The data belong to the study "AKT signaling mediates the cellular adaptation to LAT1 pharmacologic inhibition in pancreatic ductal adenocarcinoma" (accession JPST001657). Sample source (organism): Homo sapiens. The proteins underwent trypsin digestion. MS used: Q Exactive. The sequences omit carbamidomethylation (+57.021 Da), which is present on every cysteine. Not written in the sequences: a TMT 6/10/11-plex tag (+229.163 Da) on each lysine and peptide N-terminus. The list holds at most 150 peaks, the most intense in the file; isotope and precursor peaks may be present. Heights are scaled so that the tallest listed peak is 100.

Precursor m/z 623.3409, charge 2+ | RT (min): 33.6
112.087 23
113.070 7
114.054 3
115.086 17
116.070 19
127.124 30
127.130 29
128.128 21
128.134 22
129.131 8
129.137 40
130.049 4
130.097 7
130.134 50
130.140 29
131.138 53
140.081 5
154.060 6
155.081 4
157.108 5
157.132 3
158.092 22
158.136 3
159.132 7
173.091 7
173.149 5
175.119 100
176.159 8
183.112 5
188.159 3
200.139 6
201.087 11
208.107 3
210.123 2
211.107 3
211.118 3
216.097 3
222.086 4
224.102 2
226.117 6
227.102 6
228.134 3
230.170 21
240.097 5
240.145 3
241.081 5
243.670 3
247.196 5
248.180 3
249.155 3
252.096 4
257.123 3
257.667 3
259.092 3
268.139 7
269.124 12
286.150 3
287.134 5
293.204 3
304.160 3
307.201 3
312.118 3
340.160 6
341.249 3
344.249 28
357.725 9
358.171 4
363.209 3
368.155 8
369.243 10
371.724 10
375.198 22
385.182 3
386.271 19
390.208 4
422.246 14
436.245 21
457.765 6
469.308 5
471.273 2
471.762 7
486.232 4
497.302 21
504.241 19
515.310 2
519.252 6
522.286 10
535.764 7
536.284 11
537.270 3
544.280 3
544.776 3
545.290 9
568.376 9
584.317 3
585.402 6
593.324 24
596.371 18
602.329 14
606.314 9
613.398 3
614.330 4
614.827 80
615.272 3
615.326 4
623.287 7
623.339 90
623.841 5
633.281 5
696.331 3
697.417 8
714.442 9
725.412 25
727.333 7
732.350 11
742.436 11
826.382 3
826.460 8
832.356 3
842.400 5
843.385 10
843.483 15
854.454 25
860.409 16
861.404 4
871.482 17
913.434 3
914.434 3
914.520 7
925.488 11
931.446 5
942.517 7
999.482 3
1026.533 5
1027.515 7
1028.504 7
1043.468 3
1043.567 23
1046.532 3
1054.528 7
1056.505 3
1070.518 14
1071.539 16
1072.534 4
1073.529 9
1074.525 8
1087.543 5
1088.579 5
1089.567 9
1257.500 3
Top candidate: RQVEEAER
Probability correct: 99%
PTMs: only the fixed ones; Monoisotopic mass: 1244.6676 Da; Mass error: -0.3 ppm; Source protein: Plectin (PLEC, Q15149); Protein positions: 2246-2253; Species: Homo sapiens; Precursor neutral mass: 1244.667 Da; Order taken from the database: none
Labelled peaks:
- imm. R-NH3, 112.09
- tag reporter, 127.12
- tag reporter, 127.13
- tag reporter, 128.13
- tag reporter, 128.13
- tag reporter, 129.13
- tag reporter, 129.14
- tag reporter, 130.13
- tag reporter, 130.14
- tag reporter, 131.14
- y1-H2O, 157.11
- y1-NH3, 158.09
- int EA-CO, 173.09
- y1, 175.12
- int QV-CO, 200.14
- int EA, 201.09
- int QV, 228.13
- intact tag, 230.17
- int EE-H2O, 241.08
- int EE, 259.09
- y2-H2O, 286.15
- y2-NH3, 287.13
- y2, 304.16
- y3-NH3, 358.17
- b4-NH3^2, 363.21
- b4^2, 371.72
- y3, 375.20
- b1, 386.27
- b5^2, 436.25
- b6^2, 471.76
- y4-H2O, 486.23
- b2-NH3, 497.30
- y4, 504.24
- b7^2, 536.28
- a3, 585.40
- b3-NH3, 596.37
- b3, 613.40
- precursor-H2O^2, 614.33
- precursor-NH3^2, 614.83
- y5-H2O, 615.27
- precursor-NH3^2 M+1, 615.33
- precursor^2, 623.34
- precursor^2 M+1, 623.84
- y5, 633.28
- a4, 714.44
- b4-NH3, 725.41
- y6, 732.35
- b4, 742.44
- y7-H2O, 842.40
- y7-NH3, 843.39
- a5, 843.48
- b5-NH3, 854.45
- y7, 860.41
- y7 M+1, 861.40
- b5, 871.48
- a6, 914.52
- b6-NH3, 925.49
- b6, 942.52
- b7-NH3, 1054.53